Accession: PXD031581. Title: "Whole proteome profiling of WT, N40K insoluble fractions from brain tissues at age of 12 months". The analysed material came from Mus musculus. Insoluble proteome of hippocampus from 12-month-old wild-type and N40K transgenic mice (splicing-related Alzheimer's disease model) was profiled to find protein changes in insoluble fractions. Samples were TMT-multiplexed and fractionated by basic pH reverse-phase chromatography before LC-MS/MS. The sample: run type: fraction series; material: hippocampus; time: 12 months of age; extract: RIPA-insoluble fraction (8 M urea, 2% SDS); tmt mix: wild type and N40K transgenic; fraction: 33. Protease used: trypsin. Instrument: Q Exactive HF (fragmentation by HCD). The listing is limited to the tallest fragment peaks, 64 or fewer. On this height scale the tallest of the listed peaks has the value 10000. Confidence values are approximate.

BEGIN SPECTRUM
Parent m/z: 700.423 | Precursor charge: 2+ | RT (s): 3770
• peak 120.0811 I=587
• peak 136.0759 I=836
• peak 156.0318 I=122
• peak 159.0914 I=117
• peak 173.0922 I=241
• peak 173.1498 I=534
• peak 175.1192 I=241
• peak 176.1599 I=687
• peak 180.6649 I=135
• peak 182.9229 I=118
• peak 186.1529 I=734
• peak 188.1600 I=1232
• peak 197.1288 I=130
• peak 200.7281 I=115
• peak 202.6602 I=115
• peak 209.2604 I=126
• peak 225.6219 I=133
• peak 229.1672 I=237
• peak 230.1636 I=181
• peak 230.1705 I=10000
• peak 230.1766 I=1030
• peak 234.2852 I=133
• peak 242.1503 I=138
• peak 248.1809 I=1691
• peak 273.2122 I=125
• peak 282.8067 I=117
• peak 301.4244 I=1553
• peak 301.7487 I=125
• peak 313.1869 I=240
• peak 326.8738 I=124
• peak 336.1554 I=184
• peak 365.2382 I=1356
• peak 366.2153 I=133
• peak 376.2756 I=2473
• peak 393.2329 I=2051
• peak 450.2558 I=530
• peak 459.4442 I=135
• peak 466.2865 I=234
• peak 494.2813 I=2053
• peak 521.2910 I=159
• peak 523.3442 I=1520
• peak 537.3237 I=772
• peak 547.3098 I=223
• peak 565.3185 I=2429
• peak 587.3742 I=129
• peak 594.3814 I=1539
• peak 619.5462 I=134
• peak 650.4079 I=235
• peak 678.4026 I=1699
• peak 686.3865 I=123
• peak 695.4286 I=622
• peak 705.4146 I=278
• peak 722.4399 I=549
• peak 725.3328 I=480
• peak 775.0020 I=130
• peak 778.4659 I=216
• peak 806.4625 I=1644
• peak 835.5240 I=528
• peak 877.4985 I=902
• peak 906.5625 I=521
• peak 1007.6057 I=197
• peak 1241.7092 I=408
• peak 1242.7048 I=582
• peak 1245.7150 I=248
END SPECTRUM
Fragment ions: 376.2756 y1 +K[TMT6plex], 523.3442 y2 +F, 594.3814 y3 +A, 722.4399 y4 +Q, 835.5240 y5 +L, 906.5625 y6 +A, 1007.6057 y7 +T, 393.2329 b1 +[TMT6plex]-Y, 494.2813 b2 +T, 565.3185 b3 +A, 678.4026 b4 +L, 806.4625 b5 +Q, 877.4985 b6 +A, 705.4146 y4-NH3, 547.3098 b3-H2O, 365.2382 a1, 466.2865 a2, 537.3237 a3, 650.4079 a4, 778.4659 a5, 173.0922 int TA, 242.1503 int LQ, 313.1869 int ALQ, 120.0811 Imm-F, 136.0759 Imm-Y, 230.1705 intact tag
Putative peptide: [TMT6plex]-YTALQAFK[TMT6plex] (99%)
Modified residues: a TMT 6/10/11-plex tag on the N-terminus and a TMT 6/10/11-plex tag on K8; Molecular formula: C61[13C]8H108N12[15N]2O16; Cleavages seen: 7 of 7; Source protein: E3 ubiquitin-protein ligase UBR2 (Ubr2, Q6WKZ8); Protein positions: 463-470; Taxon: Mus musculus; Precursor neutral mass: 1398.831 Da